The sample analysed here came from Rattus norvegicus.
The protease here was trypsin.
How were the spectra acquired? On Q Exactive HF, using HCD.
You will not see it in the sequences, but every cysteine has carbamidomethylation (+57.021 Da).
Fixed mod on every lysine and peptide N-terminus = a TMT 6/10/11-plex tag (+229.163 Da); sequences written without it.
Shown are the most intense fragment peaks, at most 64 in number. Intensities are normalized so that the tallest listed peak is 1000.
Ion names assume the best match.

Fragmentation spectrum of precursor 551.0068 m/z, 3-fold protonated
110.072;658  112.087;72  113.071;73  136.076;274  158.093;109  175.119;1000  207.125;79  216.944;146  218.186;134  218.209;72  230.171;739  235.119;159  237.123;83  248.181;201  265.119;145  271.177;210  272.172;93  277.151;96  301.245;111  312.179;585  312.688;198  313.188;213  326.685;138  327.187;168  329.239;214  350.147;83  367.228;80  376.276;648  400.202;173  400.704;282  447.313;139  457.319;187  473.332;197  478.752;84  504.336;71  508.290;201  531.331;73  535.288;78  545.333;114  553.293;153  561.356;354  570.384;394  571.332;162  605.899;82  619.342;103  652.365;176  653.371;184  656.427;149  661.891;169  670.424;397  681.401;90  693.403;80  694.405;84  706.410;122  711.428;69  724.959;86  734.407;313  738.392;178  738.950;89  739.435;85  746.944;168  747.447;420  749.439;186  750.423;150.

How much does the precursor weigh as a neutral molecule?
The m/z less the proton mass (1.00728), all multiplied by 3, is 1649.999 Da.

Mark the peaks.
110.072	imm. H
112.087	imm. R-NH3
158.093	y1-NH3
175.119	y1
230.171	tag ion
301.245	a1
312.179	y2
329.239	b1
457.319	b4++
545.333	p-NH3+++
605.899	b7++
653.371	y9-NH3++
661.891	y9++
670.424	b8++
738.392	y6
738.950	b9++

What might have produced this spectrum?
VINKPISEHR, probability 0.98

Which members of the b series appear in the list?
b1, b4, b7, b8 and b9.

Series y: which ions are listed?
y1, y2, y6 and y9.